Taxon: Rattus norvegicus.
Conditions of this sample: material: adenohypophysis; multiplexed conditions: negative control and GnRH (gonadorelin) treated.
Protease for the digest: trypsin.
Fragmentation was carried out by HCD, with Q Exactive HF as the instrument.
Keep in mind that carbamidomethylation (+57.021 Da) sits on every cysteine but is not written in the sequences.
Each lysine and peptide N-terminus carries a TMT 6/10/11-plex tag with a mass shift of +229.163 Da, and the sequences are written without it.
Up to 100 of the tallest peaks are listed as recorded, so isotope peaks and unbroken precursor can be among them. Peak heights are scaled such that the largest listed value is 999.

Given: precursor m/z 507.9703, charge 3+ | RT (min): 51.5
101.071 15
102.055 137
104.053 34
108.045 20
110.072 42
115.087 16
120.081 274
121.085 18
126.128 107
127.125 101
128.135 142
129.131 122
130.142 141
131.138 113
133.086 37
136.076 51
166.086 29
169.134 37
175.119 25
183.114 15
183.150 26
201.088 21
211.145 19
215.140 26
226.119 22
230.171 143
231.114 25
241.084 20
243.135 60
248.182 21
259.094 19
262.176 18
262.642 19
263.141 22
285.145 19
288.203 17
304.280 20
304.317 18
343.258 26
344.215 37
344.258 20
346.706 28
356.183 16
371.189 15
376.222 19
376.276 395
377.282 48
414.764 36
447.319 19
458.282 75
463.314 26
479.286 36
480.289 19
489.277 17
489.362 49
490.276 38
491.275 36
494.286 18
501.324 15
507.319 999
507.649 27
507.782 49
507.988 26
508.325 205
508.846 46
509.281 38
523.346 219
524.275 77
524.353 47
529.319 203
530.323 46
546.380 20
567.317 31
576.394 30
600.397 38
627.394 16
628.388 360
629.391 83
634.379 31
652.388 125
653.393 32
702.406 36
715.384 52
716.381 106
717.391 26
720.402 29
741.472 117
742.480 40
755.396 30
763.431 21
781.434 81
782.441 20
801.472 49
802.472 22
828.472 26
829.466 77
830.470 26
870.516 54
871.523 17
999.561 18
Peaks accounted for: 376.276 -> y1 | 523.346 -> y2 | 262.176 -> y2 2+ | 652.388 -> y3 | 781.434 -> y4 | 343.258 -> b1 | 458.282 -> b2 | 529.319 -> b3 | 628.388 -> b4 | 741.472 -> b5 | 870.516 -> b6 | 999.561 -> b7 | 634.379 -> y3-H2O | 501.324 -> a3 | 600.397 -> a4 | 215.140 -> internal LE-CO | 241.084 -> internal EE-H2O | 243.135 -> internal LE | 259.094 -> internal EE | 102.055 -> immonium E | 120.081 -> immonium F | 230.171 -> cleaved tag | 126.128 -> reporter | 127.125 -> reporter | 128.135 -> reporter | 129.131 -> reporter | 130.142 -> reporter | 131.138 -> reporter | 121.085 -> immonium F isotope | 377.282 -> y1 isotope | 524.353 -> y2 isotope | 530.323 -> b3 isotope | 629.391 -> b4 isotope | 653.393 -> y3 isotope | 742.480 -> b5 isotope | 782.441 -> y4 isotope | 871.523 -> b6 isotope
Plausible peptides:
  LDAVLEEFK: 0.99
Mods: only the fixed ones
Chemical formula: C65[13C]8H118N12[15N]2O20
Theoretical neutral mass: 1520.8856 Da
Intensity explained: 54%
Bonds covered: 8 of 8
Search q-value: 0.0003
Protein: Metal transporter (Cnnm3, D4ACK7)
Taxon: Rattus norvegicus
Stretches of unproven order: none